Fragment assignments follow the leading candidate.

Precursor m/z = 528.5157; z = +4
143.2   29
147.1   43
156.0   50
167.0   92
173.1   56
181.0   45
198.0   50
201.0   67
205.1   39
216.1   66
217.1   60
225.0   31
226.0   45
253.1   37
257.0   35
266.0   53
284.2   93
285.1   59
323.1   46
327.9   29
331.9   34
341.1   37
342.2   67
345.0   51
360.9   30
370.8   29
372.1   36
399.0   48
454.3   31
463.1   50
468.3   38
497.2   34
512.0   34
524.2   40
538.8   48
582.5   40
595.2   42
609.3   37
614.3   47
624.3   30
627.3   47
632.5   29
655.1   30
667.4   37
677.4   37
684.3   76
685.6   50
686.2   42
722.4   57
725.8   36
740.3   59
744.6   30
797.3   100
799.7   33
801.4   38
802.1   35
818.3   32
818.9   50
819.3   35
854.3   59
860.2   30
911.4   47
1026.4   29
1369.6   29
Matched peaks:
mz,ion
147.1,y1 +K
284.2,y2 +H
399.0,y3 +D
627.3,y5 +DL
740.3,y6 +L
370.8,y6^2
1369.6,y11
685.6,y11^2
595.2,y14^3 +EFH
201.0,b2 +LS
686.2,b11^2
266.0,y2-18
744.6,y12-18^2
173.1,a2
524.2,p-18^4
Assignment: LSQEFHSLEDK(cam)LDLDHK [speculative]; LSQEFHSLED(cam)KLDLDHK [speculative]; LSQEFHSLE(cam)DKLDLDHK [speculative]; LSQEFH(cam)SLEDKLDLDHK [speculative]
Precursor neutral mass: 2110.034 Da

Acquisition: The peptides come from proteins digested with trypsin. Fragment ions were generated by HCD. MS2 resolution: low (0.5 m/z tolerance).